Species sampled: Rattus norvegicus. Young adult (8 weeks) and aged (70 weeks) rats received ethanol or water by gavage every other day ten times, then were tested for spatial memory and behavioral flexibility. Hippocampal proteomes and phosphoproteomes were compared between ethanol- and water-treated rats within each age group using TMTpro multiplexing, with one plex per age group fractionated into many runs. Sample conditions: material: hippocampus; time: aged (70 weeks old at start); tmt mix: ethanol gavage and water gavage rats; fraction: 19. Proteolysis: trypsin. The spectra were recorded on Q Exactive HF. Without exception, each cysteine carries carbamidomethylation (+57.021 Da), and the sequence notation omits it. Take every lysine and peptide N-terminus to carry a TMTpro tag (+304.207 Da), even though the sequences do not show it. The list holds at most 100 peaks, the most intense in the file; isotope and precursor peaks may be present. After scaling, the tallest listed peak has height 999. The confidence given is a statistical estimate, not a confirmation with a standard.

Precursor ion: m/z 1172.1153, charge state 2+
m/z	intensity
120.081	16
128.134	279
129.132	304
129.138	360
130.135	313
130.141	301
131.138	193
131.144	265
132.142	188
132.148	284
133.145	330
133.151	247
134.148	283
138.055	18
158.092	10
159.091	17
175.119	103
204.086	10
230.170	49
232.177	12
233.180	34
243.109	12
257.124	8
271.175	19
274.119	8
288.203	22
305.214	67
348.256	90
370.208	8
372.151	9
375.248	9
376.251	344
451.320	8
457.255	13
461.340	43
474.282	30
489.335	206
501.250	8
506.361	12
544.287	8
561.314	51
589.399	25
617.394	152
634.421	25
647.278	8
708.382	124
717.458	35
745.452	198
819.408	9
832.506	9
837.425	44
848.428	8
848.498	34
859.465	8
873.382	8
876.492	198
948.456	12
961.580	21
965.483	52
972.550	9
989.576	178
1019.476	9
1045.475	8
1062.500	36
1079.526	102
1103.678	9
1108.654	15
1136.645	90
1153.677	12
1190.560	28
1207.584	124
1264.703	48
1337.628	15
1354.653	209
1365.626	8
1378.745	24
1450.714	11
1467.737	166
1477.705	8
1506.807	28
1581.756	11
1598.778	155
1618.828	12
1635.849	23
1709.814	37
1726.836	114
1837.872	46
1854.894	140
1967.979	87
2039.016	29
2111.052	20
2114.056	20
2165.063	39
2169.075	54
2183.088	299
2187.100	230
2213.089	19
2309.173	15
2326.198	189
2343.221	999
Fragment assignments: 175.119 is y1; 288.203 is y2; 474.282 is y3; 561.314 is y4; 708.382 is y5; 837.425 is y6; 965.483 is y7; 1079.526 is y8; 1207.584 is y9; 1354.653 is y10; 1467.737 is y11; 1598.778 is y12; 1726.836 is y13; 1854.894 is y14; 1967.979 is y15; 376.251 is b1; 489.335 is b2; 617.394 is b3; 745.452 is b4; 876.492 is b5; 989.576 is b6; 1136.645 is b7; 1264.703 is b8; 1378.745 is b9; 1506.807 is b10; 1635.849 is b11; 158.092 is y1-NH3; 271.175 is y2-NH3; 457.255 is y3-NH3; 544.287 is y4-NH3; 819.408 is y6-H2O; 948.456 is y7-NH3; 1062.500 is y8-NH3; 1190.560 is y9-NH3; 1337.628 is y10-NH3; 1450.714 is y11-NH3; 1581.756 is y12-NH3; 1709.814 is y13-NH3; 1837.872 is y14-NH3; 859.465 is b5-NH3; 972.550 is b6-NH3; 1618.828 is b11-NH3; 2039.016 is b14-NH3; 348.256 is a1; 461.340 is a2; 589.399 is a3; 717.458 is a4; 848.498 is a5; 961.580 is a6; 1108.654 is a7; 2343.221 is prec; 243.109 is int. QN; 257.124 is int. QQ; 274.119 is int. SW; 370.208 is int. IQQ; 372.151 is int. NQE; 501.250 is int. IQQM; 120.081 is F immonium; 159.091 is W immonium; 305.214 is cleaved tag; 128.134 is reporter; 129.132 is reporter; 129.138 is reporter; 130.135 is reporter; 130.141 is reporter; 131.138 is reporter; 131.144 is reporter; 132.142 is reporter; 132.148 is reporter; 133.145 is reporter; 133.151 is reporter; 134.148 is reporter
Candidate sequences:
1. AIQQMLFQNQEFSWLR, 0.99
PTMs: only the fixed ones
Theoretical neutral mass: 2342.2166 Da
Precursor error: -0.2 ppm
Explained intensity: 88%
Cleavages seen: 15 of 15
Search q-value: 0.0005
From protein: Sodium-coupled neutral amino acid transporter 3 (Slc38a3, Q9JHZ9)
Protein positions: 391-406
Species: Rattus norvegicus
Stretches of unproven order: none